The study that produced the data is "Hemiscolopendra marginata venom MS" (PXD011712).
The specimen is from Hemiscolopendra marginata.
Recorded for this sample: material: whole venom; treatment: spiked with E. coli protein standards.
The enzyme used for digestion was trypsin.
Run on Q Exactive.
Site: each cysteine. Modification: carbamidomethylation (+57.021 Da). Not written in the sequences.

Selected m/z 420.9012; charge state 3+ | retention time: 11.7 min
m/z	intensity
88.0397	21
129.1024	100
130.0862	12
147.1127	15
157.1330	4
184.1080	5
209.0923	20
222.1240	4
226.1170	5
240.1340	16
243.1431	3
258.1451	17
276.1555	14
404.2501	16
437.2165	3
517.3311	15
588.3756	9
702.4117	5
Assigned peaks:
mz,ion
147.1127,y1 +K
276.1555,y2 +E
404.2501,y3 +K
517.3311,y4 +I
588.3756,y5 +A
702.4117,y6 +N
243.1431,b2 +NK
129.1024,y1-H2O
130.0862,y1-NH3
258.1451,y2-H2O
226.1170,b2-NH3
Candidate: NKQTSNAIKEK, near certain
Chemical formula: C52H93N17O19
Bonds covered: 7 of 10
Source protein: Venom protein (A0A646QF75)